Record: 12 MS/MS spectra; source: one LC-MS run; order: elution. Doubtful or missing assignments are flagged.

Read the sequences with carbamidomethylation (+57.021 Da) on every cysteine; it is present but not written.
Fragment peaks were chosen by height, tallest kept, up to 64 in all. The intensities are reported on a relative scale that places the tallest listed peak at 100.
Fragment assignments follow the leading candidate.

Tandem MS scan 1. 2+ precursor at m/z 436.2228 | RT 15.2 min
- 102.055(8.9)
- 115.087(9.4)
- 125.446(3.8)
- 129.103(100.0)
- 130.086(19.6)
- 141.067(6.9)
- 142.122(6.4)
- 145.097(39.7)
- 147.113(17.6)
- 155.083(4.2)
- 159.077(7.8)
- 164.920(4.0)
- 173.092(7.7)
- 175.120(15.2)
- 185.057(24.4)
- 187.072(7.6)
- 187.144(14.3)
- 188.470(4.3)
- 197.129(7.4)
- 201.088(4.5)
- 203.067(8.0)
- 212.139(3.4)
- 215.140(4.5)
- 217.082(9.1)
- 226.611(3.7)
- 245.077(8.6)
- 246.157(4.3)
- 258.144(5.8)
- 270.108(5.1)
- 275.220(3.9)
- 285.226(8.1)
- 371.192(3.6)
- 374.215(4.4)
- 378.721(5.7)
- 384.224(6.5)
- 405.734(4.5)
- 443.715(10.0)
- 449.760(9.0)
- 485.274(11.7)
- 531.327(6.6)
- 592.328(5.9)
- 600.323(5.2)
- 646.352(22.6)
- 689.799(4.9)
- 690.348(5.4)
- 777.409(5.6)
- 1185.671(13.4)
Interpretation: none found

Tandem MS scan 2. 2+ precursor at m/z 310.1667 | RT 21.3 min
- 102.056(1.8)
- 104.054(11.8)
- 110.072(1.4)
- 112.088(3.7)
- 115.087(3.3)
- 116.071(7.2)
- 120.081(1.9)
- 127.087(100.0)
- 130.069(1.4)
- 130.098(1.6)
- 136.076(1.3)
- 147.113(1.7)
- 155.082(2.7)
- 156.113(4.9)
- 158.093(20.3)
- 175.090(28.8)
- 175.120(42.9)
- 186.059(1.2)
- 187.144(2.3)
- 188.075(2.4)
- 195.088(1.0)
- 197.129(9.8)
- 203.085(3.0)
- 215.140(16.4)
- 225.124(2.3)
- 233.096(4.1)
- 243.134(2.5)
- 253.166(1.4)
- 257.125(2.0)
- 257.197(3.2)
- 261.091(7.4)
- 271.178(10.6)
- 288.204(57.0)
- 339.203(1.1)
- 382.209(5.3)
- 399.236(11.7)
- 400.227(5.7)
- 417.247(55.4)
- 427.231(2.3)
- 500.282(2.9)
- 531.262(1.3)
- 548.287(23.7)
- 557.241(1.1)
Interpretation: not identified

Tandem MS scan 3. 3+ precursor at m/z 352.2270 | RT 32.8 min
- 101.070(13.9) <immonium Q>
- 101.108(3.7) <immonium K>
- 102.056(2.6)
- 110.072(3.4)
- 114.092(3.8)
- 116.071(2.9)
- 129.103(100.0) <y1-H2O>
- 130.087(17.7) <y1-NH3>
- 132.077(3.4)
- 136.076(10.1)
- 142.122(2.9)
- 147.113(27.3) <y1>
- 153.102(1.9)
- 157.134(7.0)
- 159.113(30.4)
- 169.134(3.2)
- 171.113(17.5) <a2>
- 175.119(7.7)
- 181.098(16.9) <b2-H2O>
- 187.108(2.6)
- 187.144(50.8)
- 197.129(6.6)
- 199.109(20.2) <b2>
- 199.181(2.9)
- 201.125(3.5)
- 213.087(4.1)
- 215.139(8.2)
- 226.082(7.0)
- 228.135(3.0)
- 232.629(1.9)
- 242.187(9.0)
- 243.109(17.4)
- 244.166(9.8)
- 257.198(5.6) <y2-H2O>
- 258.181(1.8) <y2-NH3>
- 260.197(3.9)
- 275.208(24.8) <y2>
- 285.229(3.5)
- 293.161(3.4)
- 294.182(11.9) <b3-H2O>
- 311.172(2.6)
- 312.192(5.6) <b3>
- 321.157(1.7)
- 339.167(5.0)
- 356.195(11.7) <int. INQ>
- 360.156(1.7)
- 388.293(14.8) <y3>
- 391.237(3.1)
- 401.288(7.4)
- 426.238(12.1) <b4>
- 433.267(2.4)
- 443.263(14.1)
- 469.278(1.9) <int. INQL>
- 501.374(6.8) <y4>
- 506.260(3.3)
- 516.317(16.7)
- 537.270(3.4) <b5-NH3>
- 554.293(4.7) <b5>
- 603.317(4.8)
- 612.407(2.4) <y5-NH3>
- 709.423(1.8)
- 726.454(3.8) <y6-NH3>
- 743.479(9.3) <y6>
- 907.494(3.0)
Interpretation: PTINQLIKK (secure, 99%)

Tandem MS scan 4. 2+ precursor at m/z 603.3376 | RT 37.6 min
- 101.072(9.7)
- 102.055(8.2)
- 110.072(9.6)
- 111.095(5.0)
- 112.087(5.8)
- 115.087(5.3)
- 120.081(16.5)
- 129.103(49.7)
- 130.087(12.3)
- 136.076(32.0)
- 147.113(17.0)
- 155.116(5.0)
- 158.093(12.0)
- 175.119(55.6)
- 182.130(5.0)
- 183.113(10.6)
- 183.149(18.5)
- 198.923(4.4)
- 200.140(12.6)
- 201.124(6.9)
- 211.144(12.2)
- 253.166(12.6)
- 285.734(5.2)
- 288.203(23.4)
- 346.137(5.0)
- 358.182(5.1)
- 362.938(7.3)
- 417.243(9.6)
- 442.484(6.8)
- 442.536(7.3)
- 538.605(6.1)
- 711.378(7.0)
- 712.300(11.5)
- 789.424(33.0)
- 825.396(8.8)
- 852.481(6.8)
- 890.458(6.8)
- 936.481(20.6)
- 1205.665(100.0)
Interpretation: unassigned

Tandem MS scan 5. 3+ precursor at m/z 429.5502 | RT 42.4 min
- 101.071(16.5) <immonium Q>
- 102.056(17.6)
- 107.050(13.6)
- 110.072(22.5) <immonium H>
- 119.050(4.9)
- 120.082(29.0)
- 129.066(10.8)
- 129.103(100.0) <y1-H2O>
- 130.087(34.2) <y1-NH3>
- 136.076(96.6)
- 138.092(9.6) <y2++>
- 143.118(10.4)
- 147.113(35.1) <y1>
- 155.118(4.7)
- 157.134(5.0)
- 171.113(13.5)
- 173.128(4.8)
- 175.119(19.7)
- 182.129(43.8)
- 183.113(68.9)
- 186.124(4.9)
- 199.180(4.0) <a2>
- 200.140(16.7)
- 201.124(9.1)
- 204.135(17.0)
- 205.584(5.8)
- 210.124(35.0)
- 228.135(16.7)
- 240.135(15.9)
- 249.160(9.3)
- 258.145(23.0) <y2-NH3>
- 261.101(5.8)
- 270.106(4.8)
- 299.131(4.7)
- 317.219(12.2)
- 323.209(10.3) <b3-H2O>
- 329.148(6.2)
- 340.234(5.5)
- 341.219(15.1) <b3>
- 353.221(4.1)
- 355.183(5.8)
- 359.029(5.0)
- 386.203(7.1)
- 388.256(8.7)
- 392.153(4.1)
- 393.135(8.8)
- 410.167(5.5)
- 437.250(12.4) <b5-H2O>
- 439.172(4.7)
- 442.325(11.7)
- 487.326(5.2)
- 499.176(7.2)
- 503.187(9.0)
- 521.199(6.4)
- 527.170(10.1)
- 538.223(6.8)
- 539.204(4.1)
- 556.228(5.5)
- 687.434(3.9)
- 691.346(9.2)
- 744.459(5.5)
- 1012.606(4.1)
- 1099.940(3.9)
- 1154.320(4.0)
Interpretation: LLNGGSHM[Oxidation]WQK (uncertain, 55%)

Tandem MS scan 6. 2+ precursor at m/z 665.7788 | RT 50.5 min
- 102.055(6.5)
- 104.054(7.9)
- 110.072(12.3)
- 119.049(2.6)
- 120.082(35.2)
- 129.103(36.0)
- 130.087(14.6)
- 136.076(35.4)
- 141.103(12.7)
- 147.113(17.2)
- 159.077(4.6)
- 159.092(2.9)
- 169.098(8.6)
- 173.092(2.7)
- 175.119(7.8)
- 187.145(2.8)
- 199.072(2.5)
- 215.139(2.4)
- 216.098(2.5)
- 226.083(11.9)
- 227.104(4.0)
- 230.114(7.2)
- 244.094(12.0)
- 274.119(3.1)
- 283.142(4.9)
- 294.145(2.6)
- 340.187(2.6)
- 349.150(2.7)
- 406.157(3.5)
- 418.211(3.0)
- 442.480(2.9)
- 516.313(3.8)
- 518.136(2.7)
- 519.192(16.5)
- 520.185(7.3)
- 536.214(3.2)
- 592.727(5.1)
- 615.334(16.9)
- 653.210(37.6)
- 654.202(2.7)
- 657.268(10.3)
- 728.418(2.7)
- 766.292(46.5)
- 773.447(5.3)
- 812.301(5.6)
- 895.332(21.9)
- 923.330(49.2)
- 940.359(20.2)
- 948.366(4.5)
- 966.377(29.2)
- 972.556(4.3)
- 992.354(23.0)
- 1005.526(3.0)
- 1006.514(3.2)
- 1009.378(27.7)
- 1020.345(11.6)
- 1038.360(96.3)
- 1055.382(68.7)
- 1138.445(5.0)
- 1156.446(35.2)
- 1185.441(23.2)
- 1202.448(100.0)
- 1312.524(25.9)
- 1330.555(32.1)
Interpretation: no peptide assigned

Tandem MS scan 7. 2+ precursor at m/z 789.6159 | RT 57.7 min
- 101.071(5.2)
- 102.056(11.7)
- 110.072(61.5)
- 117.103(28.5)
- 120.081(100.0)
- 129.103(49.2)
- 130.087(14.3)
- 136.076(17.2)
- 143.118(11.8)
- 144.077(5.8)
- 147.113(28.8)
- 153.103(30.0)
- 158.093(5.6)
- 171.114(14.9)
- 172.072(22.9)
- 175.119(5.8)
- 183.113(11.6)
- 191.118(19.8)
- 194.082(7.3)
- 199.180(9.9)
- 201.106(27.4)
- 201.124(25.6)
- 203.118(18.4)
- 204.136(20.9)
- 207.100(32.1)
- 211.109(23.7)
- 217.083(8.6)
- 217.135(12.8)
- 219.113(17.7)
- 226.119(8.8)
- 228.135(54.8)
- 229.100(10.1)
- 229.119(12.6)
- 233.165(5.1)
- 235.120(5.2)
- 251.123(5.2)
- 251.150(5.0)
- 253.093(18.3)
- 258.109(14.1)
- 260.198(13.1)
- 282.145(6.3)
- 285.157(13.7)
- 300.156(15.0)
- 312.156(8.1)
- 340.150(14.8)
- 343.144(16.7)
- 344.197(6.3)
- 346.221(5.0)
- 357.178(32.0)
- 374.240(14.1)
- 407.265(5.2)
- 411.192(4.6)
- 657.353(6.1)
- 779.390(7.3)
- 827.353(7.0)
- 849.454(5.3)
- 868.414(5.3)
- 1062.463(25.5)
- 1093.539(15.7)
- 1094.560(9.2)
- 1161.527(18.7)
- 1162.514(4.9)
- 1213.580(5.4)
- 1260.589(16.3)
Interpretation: no reliable match

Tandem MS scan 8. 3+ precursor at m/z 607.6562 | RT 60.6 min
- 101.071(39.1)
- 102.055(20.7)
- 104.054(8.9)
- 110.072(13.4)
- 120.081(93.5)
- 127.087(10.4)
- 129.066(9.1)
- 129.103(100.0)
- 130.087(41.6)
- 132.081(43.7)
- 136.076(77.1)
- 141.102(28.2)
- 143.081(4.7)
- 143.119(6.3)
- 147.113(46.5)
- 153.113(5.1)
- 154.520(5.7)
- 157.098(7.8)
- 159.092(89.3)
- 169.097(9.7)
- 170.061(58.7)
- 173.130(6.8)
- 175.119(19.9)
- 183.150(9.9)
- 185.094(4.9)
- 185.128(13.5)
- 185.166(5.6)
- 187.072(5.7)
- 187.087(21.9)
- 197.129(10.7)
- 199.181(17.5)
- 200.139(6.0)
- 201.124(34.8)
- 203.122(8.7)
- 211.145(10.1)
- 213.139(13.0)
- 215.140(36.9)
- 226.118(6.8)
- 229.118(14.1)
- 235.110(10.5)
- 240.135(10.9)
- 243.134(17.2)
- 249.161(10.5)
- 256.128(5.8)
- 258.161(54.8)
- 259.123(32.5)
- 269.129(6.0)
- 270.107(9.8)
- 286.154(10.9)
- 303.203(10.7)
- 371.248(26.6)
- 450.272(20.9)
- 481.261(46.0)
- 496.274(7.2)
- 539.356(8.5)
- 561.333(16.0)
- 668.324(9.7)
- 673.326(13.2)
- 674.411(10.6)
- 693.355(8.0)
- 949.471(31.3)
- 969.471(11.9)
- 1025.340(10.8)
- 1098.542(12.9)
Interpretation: not identified

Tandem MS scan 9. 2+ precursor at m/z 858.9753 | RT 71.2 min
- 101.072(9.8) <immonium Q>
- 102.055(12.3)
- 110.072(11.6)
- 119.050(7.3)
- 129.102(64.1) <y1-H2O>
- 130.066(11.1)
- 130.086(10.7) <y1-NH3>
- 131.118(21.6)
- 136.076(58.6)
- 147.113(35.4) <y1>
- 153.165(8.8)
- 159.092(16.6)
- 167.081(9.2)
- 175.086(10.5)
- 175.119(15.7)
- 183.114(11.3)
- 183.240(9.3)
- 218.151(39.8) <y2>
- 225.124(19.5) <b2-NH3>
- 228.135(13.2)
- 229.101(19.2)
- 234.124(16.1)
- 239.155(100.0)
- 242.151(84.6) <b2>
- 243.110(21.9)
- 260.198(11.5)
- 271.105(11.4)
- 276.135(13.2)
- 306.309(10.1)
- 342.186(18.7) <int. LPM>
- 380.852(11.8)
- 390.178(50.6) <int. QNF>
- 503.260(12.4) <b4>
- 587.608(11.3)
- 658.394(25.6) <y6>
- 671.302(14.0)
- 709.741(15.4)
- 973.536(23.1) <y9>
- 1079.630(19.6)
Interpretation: IQNFQLSDLPMLVAK (probable, 90%)

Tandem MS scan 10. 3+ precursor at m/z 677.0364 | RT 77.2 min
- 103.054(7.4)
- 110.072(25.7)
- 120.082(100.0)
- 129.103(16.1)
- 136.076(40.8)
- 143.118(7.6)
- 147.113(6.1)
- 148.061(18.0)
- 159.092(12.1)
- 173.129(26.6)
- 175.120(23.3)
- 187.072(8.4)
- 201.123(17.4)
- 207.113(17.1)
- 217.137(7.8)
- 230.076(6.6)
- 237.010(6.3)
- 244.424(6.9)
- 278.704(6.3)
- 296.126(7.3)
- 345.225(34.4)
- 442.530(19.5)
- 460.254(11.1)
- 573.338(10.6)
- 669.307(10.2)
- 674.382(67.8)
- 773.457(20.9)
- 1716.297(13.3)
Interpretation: not identified

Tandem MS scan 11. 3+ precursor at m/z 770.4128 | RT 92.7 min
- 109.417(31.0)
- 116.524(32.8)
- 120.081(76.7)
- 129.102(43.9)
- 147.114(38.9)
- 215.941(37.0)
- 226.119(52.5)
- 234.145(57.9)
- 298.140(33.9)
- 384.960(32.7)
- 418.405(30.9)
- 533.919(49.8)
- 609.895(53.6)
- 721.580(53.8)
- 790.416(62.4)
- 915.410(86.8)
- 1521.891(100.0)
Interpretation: no reliable match

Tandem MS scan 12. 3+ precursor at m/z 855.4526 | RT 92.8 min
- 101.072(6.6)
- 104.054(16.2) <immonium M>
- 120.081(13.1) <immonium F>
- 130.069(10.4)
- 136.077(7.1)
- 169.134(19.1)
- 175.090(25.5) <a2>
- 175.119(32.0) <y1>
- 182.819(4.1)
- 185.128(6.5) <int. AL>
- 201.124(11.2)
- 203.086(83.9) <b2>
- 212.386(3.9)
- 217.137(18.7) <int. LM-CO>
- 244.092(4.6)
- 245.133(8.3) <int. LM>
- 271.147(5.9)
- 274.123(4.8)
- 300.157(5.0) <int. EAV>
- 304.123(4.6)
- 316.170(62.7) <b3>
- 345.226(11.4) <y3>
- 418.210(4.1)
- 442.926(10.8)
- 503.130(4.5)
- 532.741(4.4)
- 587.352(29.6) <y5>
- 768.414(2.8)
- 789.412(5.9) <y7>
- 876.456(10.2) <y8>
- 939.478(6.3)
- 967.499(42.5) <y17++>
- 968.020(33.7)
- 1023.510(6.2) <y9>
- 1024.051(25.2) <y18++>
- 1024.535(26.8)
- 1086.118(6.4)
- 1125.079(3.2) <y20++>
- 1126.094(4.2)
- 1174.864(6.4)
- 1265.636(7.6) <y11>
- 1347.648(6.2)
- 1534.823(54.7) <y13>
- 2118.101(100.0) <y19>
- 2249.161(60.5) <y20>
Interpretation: MALMALGLNDLRELFSSDIEAVR (secure, 98%)

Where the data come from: Sample conditions: material: cell pellet. Proteins were cut into peptides with trypsin. Instrument of acquisition: Q Exactive.